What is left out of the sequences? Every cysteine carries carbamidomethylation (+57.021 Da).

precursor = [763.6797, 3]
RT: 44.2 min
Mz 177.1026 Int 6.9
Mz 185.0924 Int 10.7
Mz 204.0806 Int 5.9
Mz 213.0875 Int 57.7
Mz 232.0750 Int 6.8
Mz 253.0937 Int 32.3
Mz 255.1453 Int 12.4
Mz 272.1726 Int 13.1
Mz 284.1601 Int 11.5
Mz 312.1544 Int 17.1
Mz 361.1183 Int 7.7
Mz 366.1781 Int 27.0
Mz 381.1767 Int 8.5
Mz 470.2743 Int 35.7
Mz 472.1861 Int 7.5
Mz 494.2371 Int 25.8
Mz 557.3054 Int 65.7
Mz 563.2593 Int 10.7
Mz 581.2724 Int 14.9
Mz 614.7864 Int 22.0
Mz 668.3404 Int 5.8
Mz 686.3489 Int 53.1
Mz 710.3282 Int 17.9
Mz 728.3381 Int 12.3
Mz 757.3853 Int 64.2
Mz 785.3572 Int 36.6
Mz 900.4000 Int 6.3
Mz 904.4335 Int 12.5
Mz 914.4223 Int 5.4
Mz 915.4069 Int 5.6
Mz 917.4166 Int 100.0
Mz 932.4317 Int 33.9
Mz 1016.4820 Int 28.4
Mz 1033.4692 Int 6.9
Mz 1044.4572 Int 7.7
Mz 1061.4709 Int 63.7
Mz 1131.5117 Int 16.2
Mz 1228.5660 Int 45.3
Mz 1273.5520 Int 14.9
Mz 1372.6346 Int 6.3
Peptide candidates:
- DHLQSFGFEPDVCAESPTPR | 99%
Theoretical neutral mass: 2288.0168 Da
Share of listed intensity explained: 95%
Protein: Tetrapyrrole biosynthesis uroporphyrinogen III synthase domain-containing protein (FUG_LOCUS356387, A0A2H3GIJ2)
Location: 287-306
Neutral mass: 2288.017 Da
Order not shown by the fragments: D1-H2, P17-T18, P19-R20
Peak identities: 272.1726 is y2 | 470.2743 is y4 | 557.3054 is y5 | 686.3489 is y6 | 757.3853 is y7 | 917.4166 is y8 | 1016.4820 is y9 | 1131.5117 is y10 | 1228.5660 is y11 | 614.7864 is y11^2 | 253.0937 is b2 | 366.1781 is b3 | 494.2371 is b4 | 581.2724 is b5 | 728.3381 is b6 | 785.3572 is b7 | 932.4317 is b8 | 1061.4709 is b9 | 1273.5520 is b11 | 255.1453 is y2-17 | 668.3404 is y6-18 | 563.2593 is b5-18 | 710.3282 is b6-18 | 914.4223 is b8-18 | 915.4069 is b8-17 | 904.4335 is a8 | 1033.4692 is a9 | 185.0924 is internal SP | 204.0806 is internal CA-28 | 213.0875 is internal PD | 232.0750 is internal CA | 312.1544 is internal PDV | 361.1183 is internal CAE | 472.1861 is internal PDVC

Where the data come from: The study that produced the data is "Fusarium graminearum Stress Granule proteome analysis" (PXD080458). Source species: Fusarium graminearum. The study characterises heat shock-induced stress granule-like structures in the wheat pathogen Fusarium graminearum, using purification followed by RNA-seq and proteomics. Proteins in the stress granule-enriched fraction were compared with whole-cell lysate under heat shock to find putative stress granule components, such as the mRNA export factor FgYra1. Recorded for this sample: extract: stress granule-enriched fraction. Protease: trypsin. The instrument was Q Exactive.